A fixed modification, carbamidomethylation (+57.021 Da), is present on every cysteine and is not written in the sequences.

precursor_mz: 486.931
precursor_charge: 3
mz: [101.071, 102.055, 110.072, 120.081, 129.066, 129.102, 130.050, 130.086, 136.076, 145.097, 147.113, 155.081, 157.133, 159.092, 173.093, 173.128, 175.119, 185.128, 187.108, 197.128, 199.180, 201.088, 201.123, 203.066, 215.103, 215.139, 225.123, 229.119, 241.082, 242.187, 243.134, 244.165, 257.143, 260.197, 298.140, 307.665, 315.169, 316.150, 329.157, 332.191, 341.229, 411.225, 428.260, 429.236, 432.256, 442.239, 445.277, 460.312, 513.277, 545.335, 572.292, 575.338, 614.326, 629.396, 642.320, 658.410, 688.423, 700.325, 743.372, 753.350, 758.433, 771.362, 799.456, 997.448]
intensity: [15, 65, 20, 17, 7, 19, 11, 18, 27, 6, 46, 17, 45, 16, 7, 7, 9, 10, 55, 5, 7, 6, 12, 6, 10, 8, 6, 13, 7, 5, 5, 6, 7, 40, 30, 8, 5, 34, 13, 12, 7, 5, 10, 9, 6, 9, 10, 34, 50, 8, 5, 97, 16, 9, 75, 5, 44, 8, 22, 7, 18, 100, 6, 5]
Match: AIRGDEELDSLIK 0.99
Modified residues: none | Formula: C62H107N17O23 | Bond coverage: 9 of 12 | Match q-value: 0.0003 | Precursor neutral mass: 1457.771 Da
Ions assigned:
ion	m/z
E immonium	102.055
y1-H2O	129.102
y1-NH3	130.086
y1	147.113
a2	157.133
int. SL-CO	173.128
b2	185.128
int. SL	201.123
int. DS	203.066
int. EL-CO	215.139
int. EL-H2O	225.123
int. LD	229.119
y2-H2O	242.187
int. EL	243.134
b5 2+	257.143
y2	260.197
int. LDS-H2O	298.140
int. LDS	316.150
int. RGD	329.157
b3	341.229
int. LDSL	429.236
int. IRGD	442.239
y4	460.312
b5	513.277
y5	575.338
a6	614.326
b6	642.320
y6	688.423
a7	743.372
b7-H2O	753.350
b7	771.362
y7-H2O	799.456

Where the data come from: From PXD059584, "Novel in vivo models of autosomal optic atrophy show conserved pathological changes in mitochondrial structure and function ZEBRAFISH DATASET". The sample comes from Danio rerio. Conditions of this sample: material: larval heads. The proteins underwent trypsin digestion. Spectra from Q Exactive. Fragment peaks have been charge-reduced to 1+ wherever their charge could be determined.